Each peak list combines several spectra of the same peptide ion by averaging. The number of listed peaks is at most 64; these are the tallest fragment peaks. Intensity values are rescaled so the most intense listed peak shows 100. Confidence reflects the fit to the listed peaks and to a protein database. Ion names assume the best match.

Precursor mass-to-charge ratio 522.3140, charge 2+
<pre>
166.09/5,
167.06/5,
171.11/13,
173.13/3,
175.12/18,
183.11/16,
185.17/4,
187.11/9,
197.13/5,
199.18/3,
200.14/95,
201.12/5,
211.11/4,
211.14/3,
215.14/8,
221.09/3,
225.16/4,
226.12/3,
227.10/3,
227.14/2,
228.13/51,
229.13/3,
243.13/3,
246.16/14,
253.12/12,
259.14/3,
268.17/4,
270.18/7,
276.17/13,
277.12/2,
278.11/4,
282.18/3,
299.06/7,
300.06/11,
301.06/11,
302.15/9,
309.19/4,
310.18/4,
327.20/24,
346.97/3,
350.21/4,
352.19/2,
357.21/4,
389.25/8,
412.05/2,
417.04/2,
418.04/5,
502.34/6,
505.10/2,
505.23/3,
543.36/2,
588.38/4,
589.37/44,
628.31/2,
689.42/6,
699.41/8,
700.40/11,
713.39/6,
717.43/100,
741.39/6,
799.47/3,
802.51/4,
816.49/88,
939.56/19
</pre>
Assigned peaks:
173.13,int. SI-CO
175.12,y(1)
183.11,int. SI-H2O
197.13,int. IT-H2O
200.14,a(2)
201.12,int. SI
211.11,b(2)-NH3
215.14,int. IT
228.13,b(2)
229.13,b(2)+i
259.14,y(2)-NH3
276.17,y(2)
309.19,b(3)-H2O
310.18,b(3)-NH3
327.20,b(3)
350.21,y(6)-H2O^2
389.25,y(3)
502.34,y(4)
589.37,y(5)
699.41,y(6)-H2O
700.40,y(6)-NH3
717.43,y(6)
799.47,y(7)-NH3
816.49,y(7)
Best hit: NLVQSIITR (confidence 99%)
Modifications: none; Elemental formula: C45H82N14O14; Cleavages seen: 7 of 8; Protein: Hydrogenase-1 large chain (hyaB, P0ACD8); Location: 258-266; Protein's organism: Escherichia coli

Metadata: The sample was taken from Escherichia coli. Fragmentation technique: HCD.